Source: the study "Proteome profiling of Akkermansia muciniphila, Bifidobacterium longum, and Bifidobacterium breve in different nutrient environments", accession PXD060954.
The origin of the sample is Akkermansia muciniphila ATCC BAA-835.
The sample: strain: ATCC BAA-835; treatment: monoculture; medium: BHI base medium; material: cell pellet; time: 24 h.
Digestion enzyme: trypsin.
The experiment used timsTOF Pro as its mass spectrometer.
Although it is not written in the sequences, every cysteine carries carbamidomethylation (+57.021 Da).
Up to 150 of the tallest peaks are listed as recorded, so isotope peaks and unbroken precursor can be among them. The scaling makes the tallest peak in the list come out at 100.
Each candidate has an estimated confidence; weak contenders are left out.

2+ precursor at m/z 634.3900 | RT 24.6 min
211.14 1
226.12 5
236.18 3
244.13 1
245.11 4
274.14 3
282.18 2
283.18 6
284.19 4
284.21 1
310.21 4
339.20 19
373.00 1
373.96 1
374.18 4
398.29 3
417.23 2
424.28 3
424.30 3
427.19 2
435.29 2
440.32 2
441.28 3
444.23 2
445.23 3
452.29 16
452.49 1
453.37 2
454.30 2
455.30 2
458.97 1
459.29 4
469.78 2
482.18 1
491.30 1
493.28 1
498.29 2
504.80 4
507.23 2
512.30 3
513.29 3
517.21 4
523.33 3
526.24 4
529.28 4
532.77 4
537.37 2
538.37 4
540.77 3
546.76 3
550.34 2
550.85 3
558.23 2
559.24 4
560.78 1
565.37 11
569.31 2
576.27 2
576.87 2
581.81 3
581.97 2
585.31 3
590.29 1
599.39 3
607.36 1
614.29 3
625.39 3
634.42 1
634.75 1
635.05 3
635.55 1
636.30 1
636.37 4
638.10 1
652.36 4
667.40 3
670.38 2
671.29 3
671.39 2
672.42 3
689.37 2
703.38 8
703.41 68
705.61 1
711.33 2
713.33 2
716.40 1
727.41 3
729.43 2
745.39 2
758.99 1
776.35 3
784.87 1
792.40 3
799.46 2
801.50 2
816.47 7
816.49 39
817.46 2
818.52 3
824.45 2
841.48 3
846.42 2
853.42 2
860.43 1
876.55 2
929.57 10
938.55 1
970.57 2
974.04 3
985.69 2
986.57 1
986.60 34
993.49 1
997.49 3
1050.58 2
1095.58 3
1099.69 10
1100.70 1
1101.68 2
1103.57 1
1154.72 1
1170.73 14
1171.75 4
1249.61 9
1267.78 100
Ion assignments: 459.29: y4, 703.41: y6, 816.49: y7, 929.57: y8, 986.60: y9, 1099.69: y10, 550.34: y10++, 1170.73: y11, 282.18: b3, 339.20: b4, 452.29: b5, 565.37: b6, 441.28: y4-H2O, 799.46: y7-NH3, 625.39: precursor-H2O++, 1267.78: precursor, 444.23: internal PFQA, 550.85: y10++ isotope, 1100.70: y10 isotope
Candidates:
* PALGILPFQALK [near certain]
Mods: none
Elemental formula: C62H102N14O14
Precursor error: -3.6 ppm
Share of listed intensity explained: 58%
Bonds covered: 7 of 11
Protein's organism: Akkermansia muciniphila
Neutral mass: 1266.765 Da
Specificity: one end was not made by the enzyme